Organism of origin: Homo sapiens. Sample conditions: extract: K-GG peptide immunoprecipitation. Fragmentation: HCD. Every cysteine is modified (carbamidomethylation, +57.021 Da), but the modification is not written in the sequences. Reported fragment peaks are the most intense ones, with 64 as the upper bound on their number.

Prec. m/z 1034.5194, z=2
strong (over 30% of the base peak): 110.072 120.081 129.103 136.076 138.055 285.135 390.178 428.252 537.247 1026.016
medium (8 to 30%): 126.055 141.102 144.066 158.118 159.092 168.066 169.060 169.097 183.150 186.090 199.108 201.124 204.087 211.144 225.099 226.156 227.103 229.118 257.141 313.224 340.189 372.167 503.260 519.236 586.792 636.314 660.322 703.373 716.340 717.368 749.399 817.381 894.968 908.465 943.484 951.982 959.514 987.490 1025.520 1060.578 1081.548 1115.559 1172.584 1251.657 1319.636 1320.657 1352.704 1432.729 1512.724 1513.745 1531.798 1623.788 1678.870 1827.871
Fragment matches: 390.178 [y(3)+ +HSF], 537.247 [y(4)+ +F], 636.314 [y(5)+ +V], 749.399 [y(6)+ +L], 1081.548 [y(9)+ +QGF], 1251.657 [y(11)+ +GL], 1352.704 [y(12)+ +T], 1512.724 [y(13)+ +C], 313.224 [b(3)+ +KLA], 428.252 [b(4)+ +D], 716.340 [b(6)+ +QC], 817.381 [b(7)+ +T], 987.490 [b(9)+ +GL], 1115.559 [b(10)+ +Q], 1172.584 [b(11)+ +G], 586.792 [b(11)++], 1319.636 [b(12)+ +F], 660.322 [b(12)++], 1432.729 [b(13)+ +L], 1531.798 [b(14)+ +V], 1678.870 [b(15)+ +F], 908.465 [b(16)++ +H], 951.982 [b(17)++ +S], 372.167 [y(3)-H2O+], 519.236 [y(4)-H2O+], 1025.520 [prec-H2O++], 1026.016 [prec-NH3++], 225.099 [internal HS], 257.141 [internal FH-CO], 285.135 [internal FH], 110.072 [imm. H], 120.081 [imm. F]
Ranking:
1) KLADQCTGLQGFLVFHSF (prob. 99%)
Modifications: only the fixed ones | Theoretical neutral mass: 2067.0248 Da | Precursor mass error: -0.3 ppm | Share of listed intensity explained: 58% | Measured neutral mass: 2067.024 Da | Residues whose order the peaks leave open: K1-A3, G8-L9